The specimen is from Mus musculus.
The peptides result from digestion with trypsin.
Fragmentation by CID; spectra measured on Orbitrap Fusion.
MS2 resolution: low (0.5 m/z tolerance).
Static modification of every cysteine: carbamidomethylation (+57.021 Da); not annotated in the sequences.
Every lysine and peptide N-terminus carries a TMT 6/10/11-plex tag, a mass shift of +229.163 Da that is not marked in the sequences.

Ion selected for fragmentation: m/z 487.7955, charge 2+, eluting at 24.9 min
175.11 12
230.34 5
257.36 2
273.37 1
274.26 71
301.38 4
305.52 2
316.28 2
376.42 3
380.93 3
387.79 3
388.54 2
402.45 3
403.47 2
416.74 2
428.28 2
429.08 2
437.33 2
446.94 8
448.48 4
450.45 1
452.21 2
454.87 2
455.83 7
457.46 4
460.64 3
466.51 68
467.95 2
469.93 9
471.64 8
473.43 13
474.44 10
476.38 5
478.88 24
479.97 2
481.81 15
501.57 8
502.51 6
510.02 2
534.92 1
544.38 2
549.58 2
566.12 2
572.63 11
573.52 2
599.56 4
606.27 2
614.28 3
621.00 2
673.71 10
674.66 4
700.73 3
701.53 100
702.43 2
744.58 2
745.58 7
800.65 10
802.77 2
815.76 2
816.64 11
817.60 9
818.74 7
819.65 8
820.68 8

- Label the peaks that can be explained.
  701.53 [b5]; 274.26 [y2]; 478.88 [precursor-H2O²⁺]; 473.43 [a3]; 175.11 [y1]; 572.63 [b4]; 800.65 [b6]; 501.57 [b3]; 457.46 [y4-NH3]; 257.36 [y2-NH3]; 702.43 [b5 13C]; 573.52 [b4 13C]

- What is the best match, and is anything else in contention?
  {"GTLAEVR": 0.85}

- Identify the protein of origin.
  N-lysine methyltransferase SMYD2 (Smyd2, Q8R5A0), residues 219 to 225.

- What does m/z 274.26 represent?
  The ion observed at m/z 274.26 is y2. It represents the last 2 residues (VR), charge 1+.

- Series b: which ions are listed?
  b3, b4, b5 and b6.